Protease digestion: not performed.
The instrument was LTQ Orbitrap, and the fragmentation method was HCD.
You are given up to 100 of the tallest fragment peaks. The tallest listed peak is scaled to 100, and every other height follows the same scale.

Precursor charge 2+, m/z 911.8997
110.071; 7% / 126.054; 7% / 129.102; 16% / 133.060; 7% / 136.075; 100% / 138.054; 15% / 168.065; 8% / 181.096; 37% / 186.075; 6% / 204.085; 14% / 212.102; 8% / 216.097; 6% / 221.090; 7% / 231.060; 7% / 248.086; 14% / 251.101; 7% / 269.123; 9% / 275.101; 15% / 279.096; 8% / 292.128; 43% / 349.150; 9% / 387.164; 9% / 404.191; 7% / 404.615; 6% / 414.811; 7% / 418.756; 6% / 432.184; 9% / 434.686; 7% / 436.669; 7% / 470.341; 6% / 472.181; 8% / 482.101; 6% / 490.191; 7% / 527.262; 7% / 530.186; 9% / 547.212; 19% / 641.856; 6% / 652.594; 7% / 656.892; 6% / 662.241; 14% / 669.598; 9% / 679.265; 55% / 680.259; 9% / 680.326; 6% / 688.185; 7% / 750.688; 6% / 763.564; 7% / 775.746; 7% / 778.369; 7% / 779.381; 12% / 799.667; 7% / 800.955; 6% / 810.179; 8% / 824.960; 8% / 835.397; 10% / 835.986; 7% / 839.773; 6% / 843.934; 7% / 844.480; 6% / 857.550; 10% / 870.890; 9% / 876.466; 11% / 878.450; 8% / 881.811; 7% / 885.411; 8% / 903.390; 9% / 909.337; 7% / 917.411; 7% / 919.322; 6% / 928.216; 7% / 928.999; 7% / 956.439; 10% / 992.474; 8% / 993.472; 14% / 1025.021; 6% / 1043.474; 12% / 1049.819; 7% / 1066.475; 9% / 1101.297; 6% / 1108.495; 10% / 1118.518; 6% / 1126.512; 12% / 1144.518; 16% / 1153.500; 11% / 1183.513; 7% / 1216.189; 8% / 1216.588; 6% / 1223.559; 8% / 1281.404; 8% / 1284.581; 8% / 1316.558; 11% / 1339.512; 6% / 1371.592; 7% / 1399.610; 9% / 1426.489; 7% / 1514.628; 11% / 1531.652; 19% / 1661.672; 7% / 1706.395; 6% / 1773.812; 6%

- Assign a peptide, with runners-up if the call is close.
  YQGGTYSKASTPNGYDN (99%)

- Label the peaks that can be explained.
  133.060 [y1], 136.075 [immonium Y], 216.097 [internal GGT], 231.060 [y2-NH3], 248.086 [y2], 269.123 [internal PNG], 275.101 [b2-NH3], 292.128 [b2], 349.150 [b3], 432.184 [internal PNGY], 434.686 [b8-NH3²⁺], 490.191 [b5-NH3], 547.212 [internal PNGYD], 662.241 [y6-NH3], 679.265 [y6], 885.411 [b8], 903.390 [precursor-NH3²⁺], 956.439 [b9], 1043.474 [b10], 1066.475 [y10], 1126.512 [b11-H2O], 1144.518 [b11], 1153.500 [y11], 1223.559 [b12-H2O], 1316.558 [y12], 1399.610 [y13-H2O], 1514.628 [y15-NH3], 1531.652 [y15]

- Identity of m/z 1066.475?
  The peak at m/z 1066.475 comes from y10, that is, the last 10 residues (KASTPNGYDN), charge 1+.

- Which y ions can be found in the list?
  y1, y2, y6, y10, y11, y12 and y15.

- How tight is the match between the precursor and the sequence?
  The error is +2.3 ppm relative to the theoretical m/z of 911.8976.